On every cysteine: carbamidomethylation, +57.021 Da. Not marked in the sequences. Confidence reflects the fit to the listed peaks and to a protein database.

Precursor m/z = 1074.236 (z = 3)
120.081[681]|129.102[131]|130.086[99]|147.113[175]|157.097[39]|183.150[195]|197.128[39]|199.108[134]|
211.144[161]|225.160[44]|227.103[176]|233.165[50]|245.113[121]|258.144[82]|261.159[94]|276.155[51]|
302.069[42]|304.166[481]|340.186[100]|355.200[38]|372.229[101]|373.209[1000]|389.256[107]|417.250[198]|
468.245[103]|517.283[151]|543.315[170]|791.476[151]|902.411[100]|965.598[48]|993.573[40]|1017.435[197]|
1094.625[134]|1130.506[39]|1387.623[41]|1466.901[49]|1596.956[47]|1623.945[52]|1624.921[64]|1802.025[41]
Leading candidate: GVFLLTTTPRPVIVEPLEQLDDEDGLPEK
Conf.: 90%
Matched intensity: 81%
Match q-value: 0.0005
Protein: Splicing factor, proline- and glutamine-rich (Sfpq, Q8VIJ6)
Residues: 426-454
Organism: Mus musculus
Neutral mass: 3219.686 Da
Peak identities:
m/z 373.209: y3
m/z 120.081: imm(F)
m/z 304.166: b3
m/z 417.250: b4
m/z 1017.435: y9
m/z 183.150: int PL-28
m/z 227.103: int EP
m/z 147.113: y1
m/z 543.315: y5
m/z 211.144: int PL
m/z 199.108: int TP
m/z 129.102: a2
m/z 389.256: a4
m/z 468.245: int PLEQ
m/z 340.186: int EPL
m/z 902.411: y8
m/z 130.086: y1-17
m/z 261.159: int FL
m/z 258.144: y2-18
m/z 1623.945: b15
m/z 276.155: y2
m/z 233.165: int FL-28
m/z 1387.623: y12
m/z 157.097: b2
m/z 197.128: int PV
m/z 355.200: y3-18

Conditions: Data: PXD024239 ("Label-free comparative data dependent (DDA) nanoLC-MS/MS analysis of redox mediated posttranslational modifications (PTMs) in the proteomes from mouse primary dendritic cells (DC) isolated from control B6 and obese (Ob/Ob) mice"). The sample derives from Mus musculus. The digest was prepared with trypsin. Data were collected on Q Exactive HF.